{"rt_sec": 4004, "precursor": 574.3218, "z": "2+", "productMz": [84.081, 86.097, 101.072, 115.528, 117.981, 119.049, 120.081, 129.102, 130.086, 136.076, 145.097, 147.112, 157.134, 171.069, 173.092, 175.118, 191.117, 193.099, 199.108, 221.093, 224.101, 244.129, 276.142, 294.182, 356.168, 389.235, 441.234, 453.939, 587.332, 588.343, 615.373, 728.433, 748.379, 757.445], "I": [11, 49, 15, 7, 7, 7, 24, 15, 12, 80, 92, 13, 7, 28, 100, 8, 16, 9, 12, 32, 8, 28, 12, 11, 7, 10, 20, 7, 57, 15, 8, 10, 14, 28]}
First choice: TAAFGLPTLEK, probability 99%
PTMs: none
Chemical formula: C53H86N12O16
Theoretical neutral mass: 1146.6285 Da
Share of listed intensity explained: 60%
Backbone bonds with an ion: 6 of 10
Source protein: DEAD-box ATP-dependent RNA helicase CshA (cshA, P0A4D7)
Location: 52-62
Taxon: Streptococcus pneumoniae
Neutral mass: 1146.629 Da
Residues whose order the peaks leave open: T1-A2, G5-L6, P7-T8, L9-E10
Annotation:
mz,ion
84.081,imm. K-NH3
86.097,imm. L/I
120.081,imm. F
129.102,y1-H2O
130.086,y1-NH3
145.097,a2
147.112,y1
173.092,b2
199.108,internal PT
244.129,b3
389.235,y3
441.234,internal PTLE
587.332,y5
757.445,y7

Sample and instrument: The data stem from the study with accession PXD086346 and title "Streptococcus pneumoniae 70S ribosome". The sample material stems from Streptococcus pneumoniae TIGR4. Sample conditions: strain: TIGR4; material: purified 70S ribosome; extract: in-gel trypsin digest, three gel slices. The peptides come from proteins digested with trypsin. The mass spectrometer used for acquisition was Q Exactive HF.